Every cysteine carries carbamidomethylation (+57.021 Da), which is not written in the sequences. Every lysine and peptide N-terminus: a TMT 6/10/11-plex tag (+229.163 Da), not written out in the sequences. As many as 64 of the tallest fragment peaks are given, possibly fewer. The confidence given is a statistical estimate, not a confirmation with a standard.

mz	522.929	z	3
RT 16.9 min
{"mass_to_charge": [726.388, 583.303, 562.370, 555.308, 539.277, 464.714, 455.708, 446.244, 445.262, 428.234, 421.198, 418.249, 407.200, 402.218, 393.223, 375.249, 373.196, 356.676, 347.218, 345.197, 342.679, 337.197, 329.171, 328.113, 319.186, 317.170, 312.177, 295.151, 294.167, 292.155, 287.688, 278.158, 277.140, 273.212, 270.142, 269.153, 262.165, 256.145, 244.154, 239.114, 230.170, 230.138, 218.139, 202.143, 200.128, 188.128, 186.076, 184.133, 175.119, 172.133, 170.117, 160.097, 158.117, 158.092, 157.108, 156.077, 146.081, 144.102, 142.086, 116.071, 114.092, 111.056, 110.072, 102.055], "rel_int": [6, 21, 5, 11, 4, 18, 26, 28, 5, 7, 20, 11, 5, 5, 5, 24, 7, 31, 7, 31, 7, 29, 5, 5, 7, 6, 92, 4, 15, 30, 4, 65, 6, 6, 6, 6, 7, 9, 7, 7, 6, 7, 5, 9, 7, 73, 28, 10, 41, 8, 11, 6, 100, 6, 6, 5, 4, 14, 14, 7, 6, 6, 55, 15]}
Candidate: DTHEESLVDHR
Assignment confidence: confident
Modified residues: only the fixed ones; Molecular formula: C62[13C]4H104N19[15N]O24; Calculated monoisotopic mass: 1565.7637 Da; Cleavages seen: 8 of 10; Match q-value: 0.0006; From protein: Protein prune homolog 2 (Prune2, Q52KR3); Protein positions: 1419-1429; Neutral mass: 1565.765 Da; Residues the ladder does not order: L7-D9
Peak annotations: [(102.055, "immonium E"), (110.072, "immonium H"), (157.108, "y1-18"), (158.092, "y1-17"), (175.119, "y1"), (230.170, "tag ion"), (239.114, "int TH"), (292.155, "b3^2+"), (294.167, "y2-18"), (295.151, "y2-17"), (312.177, "y2"), (345.197, "b1"), (356.676, "b4^2+"), (418.249, "a2"), (421.198, "b5^2+"), (428.234, "b2-18"), (446.244, "b2"), (455.708, "b6-18^2+"), (464.714, "b6^2+"), (555.308, "a3"), (583.303, "b3"), (726.388, "y6")]

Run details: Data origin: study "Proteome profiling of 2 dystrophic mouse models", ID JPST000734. Origin (species): Mus musculus. Experimental condition: strain: C57BL/6 background; material: tibialis anterior muscle; health: mixed: healthy and Duchenne muscular dystrophy models; multiplexed genotypes: wild type, mdx, mdx52 (3 mice each); fraction: IEF fraction 58. Digestion enzyme: trypsin. Instrument: Q Exactive; fragmentation: HCD.